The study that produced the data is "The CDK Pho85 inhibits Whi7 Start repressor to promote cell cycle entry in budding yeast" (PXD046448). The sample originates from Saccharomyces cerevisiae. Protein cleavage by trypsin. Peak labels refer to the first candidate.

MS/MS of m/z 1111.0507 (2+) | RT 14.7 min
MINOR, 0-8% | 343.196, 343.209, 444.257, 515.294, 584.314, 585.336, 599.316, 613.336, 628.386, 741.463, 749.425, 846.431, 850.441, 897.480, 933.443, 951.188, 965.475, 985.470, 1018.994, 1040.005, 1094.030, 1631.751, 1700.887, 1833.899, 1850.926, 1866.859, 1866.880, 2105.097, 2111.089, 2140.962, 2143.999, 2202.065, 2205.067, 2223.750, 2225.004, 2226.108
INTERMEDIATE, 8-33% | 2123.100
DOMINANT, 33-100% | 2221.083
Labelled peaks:
- 343.209: y3
- 444.257: y4
- 515.294: y5
- 628.386: y6
- 741.463: y7
- 933.443: y17++
- 749.425: b7-H2O
- 2221.083: prec
Match: ELISPNLDT[+79.9663]ESNSLLATPAR
Assignment confidence: outside chance
Lower-ranked matches: ELISPNLDTES[+79.9663]NSLLATPAR [outside chance]; ELIS[+79.9663]PNLDTESNSLLATPAR [outside chance]; ELISPNLDTESNS[+79.9663]LLATPAR [outside chance]
Observed mass: 2220.087 Da